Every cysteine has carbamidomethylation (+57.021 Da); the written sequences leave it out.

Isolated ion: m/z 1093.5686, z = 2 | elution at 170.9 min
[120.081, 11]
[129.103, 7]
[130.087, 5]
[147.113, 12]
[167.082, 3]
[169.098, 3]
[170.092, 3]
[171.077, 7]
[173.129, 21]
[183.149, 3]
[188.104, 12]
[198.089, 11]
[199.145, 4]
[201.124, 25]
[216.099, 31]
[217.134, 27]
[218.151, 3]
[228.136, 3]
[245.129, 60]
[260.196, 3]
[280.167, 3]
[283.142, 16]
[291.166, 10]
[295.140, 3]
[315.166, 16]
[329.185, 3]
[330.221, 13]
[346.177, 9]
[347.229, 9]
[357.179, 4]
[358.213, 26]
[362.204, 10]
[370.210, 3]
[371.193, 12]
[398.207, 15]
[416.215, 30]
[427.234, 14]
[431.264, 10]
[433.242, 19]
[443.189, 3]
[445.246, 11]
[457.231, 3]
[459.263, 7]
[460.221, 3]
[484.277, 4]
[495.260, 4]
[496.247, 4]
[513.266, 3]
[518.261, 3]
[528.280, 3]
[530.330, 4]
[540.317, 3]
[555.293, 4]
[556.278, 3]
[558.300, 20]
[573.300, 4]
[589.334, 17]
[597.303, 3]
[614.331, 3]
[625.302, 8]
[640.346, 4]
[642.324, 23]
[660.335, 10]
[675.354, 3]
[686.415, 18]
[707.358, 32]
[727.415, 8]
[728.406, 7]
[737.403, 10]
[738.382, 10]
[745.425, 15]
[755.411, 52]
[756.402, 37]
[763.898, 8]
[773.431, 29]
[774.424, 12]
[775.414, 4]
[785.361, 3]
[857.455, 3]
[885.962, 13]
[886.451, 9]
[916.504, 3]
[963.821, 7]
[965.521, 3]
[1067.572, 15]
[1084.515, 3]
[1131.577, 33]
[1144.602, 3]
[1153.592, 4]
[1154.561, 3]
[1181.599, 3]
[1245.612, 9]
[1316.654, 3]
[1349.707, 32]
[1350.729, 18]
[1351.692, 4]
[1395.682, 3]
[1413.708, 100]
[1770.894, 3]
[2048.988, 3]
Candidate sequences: {"SLNTPFIPANPNM(ox)SPLESIK": "99%"}
Mods: oxidation on M13 | Calculated monoisotopic mass: 2185.1089 Da | Precursor error: +6.3 ppm | From protein: Bifunctional epoxide hydrolase 2 (EPHX2, P34913) | Residues: 357-376 | Species: Homo sapiens | Observed mass: 2185.123 Da
Fragment ions: 120.081: imm F; 129.103: y1-H2O; 130.087: y1-NH3; 147.113: y1; 169.098: int(PA); 173.129: a2; 188.104: int(NT-CO); 198.089: int(NT-H2O); 201.124: b2; 216.099: int(NT); 217.134: int(PF-CO); 228.136: int(LN); 245.129: int(PF); 260.196: y2; 283.142: int(PAN); 315.166: b3; 329.185: int(LNT); 346.177: int(TPF); 347.229: y3; 358.213: int(PFI); 398.207: b4-H2O; 416.215: b4; 459.263: int(TPFI); 460.221: int(NTPF); 495.260: b5-H2O; 496.247: b5-NH3; 513.266: b5; 640.346: int(PFIPAN); 642.324: b6-H2O; 660.335: b6; 675.354: y13-CH4SO^2; 686.415: y6; 707.358: y13^2; 745.425: a7; 755.411: b7-H2O; 756.402: b7-NH3; 763.898: y14^2; 773.431: b7; 885.962: y16^2; 1067.572: y10-CH4SO; 1131.577: y10; 1245.612: y11; 1316.654: y12; 1349.707: y13-CH4SO; 1395.682: b13-H2O; 1413.708: b13; 1770.894: y16

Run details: The sample is from Homo sapiens. Sample details: method: Q Exactive, LC-MS/MS. Precursors were fragmented using HCD.